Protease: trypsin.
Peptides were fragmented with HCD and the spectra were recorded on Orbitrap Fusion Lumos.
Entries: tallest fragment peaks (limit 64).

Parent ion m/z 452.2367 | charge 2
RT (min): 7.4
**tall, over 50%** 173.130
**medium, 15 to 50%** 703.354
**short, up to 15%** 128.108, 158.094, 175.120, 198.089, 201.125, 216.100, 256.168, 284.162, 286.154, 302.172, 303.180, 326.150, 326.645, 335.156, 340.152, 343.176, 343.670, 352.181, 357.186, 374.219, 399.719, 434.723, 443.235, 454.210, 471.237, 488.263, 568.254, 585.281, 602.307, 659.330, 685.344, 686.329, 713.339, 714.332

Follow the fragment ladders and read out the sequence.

With a charge of 2+, the precursor at m/z 452.2367 amounts to 902.459 Da as a neutral molecule.

y ladder as read from the C-terminus, with water plus a proton (19.018) as the base:
y1 175.120: +156.102 = R
y2 303.180: +128.060 = Q
y3 374.219: +71.039 = A
y4 488.263: +114.044 = N
y5 602.307: +114.044 = N
y6 703.354: +101.047 = T
Interval from the last y ion to the full peptide (MH+): 200.11 = maybe L/I + S, or T + V; order not shown

b series | from N-terminus | start H+ (1.007):
b2 201.125: +200.118 = maybe L/I + S, or T + V; order not shown
b3 302.172: +101.047 = T

Partial sequence: [200.118 Da]TNNAQR.

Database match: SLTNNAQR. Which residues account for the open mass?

SL accounts for the 200.118 gap (calc. 200.116).
Calculated mass 902.457 Da; observed 902.459 Da.

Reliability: high, 99%
Identified fragments: y1-NH3 at 158.094; a2 at 173.130; y1 at 175.120; TN-H2O internal at 198.089; b2 at 201.125; TN internal at 216.100; b3-H2O at 284.162; y2-NH3 at 286.154; b3 at 302.172; y2 at 303.180; y6-H2O++ at 343.176; y6-NH3++ at 343.670; y6++ at 352.181; y3 at 374.219; y7-H2O++ at 399.719; parent-H2O++ at 443.235; y4-NH3 at 471.237; y4 at 488.263; y5-NH3 at 585.281; y5 at 602.307; y6-H2O at 685.344; y6-NH3 at 686.329; y6 at 703.354